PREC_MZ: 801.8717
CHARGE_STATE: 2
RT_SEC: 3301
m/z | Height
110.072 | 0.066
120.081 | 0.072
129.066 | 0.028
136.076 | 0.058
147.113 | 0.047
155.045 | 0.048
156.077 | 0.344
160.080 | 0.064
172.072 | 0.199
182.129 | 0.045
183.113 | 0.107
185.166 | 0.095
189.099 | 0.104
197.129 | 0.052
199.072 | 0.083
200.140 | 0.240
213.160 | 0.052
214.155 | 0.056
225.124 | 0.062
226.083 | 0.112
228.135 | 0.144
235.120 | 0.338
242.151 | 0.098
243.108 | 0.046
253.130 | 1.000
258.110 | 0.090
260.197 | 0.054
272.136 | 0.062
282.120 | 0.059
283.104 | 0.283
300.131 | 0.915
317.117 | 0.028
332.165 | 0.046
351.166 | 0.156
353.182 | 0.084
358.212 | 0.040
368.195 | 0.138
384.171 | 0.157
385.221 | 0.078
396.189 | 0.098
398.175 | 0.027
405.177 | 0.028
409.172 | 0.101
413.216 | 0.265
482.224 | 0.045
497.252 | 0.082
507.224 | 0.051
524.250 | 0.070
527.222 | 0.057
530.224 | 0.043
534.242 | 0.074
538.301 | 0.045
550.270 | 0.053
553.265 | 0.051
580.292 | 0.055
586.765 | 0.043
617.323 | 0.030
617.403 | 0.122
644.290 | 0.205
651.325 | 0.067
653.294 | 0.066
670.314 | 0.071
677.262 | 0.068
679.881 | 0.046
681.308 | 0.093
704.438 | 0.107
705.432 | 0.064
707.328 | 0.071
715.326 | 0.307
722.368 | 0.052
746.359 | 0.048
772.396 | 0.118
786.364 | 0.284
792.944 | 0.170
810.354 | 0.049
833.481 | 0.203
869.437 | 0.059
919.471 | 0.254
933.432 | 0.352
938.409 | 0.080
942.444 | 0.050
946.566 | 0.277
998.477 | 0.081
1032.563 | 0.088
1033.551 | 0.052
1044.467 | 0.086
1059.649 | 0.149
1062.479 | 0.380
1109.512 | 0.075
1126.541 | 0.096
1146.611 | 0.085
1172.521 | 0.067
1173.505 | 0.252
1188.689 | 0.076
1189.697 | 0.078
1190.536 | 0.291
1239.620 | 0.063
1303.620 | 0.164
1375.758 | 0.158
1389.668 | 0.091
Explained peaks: 110.072 [immonium H]; 120.081 [immonium F]; 155.045 [b2-NH3]; 156.077 [y1]; 172.072 [b2]; 214.155 [internal QL-CO]; 235.120 [y2-H2O]; 242.151 [internal QL]; 243.108 [internal NQ]; 253.130 [y2]; 258.110 [internal QE]; 272.136 [a3]; 282.120 [b3-H2O]; 283.104 [b3-NH3]; 300.131 [b3]; 332.165 [internal AM(ox)L]; 384.171 [y3]; 385.221 [a4]; 396.189 [b4-NH3]; 405.177 [internal QEF]; 413.216 [b4]; 497.252 [y4]; 524.250 [b5-NH3]; 580.292 [y5-CH4SO]; 586.765 [y10-H2O 2+]; 644.290 [y5]; 653.294 [b6-NH3]; 670.314 [b6]; 715.326 [y6]; 722.368 [y7-CH4SO]; 786.364 [y7]; 869.437 [y8-CH4SO]; 933.432 [y8]; 998.477 [y9-CH4SO]; 1044.467 [y9-H2O]; 1062.479 [y9]; 1126.541 [y10-CH4SO]; 1172.521 [y10-H2O]; 1173.505 [y10-NH3]; 1190.536 [y10]; 1239.620 [y11-CH4SO]; 1303.620 [y11]
Best match: GNQLQEFAAM(ox)LMPH (confidence 99%)
Formula: C69H107N19O21S2
Error: -2.6 ppm
Neutral mass: 1601.729 Da
Residues the ladder does not order: G1-N2

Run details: Source organism: Homo sapiens. MS/MS fragmentation: HCD.